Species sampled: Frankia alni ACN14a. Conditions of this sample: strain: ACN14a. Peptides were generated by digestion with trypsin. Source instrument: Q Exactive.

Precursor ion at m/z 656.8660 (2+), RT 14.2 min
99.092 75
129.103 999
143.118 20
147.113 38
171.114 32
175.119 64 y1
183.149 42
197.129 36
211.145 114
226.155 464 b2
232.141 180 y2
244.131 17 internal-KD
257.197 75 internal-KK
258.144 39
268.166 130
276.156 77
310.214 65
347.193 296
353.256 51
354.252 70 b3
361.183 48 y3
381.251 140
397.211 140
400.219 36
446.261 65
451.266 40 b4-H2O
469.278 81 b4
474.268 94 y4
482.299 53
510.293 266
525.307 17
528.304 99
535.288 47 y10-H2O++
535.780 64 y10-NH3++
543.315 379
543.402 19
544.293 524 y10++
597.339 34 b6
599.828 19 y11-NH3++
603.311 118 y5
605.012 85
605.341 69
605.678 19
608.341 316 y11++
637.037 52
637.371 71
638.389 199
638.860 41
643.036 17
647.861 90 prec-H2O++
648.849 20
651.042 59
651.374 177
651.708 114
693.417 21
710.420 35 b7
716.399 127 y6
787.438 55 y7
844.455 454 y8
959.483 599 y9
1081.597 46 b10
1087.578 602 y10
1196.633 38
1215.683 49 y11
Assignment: PKKDGAIEIEGR (near certain, 99%)
Calculated monoisotopic mass: 1311.7147 Da; Mass error: +2.1 ppm; Share of listed intensity explained: 51%; Backbone bonds with an ion: 11 of 11; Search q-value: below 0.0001; Protein: Translation initiation factor IF-1 (infA, Q0RRP8); Position in protein: 2-13; Species: Frankia alni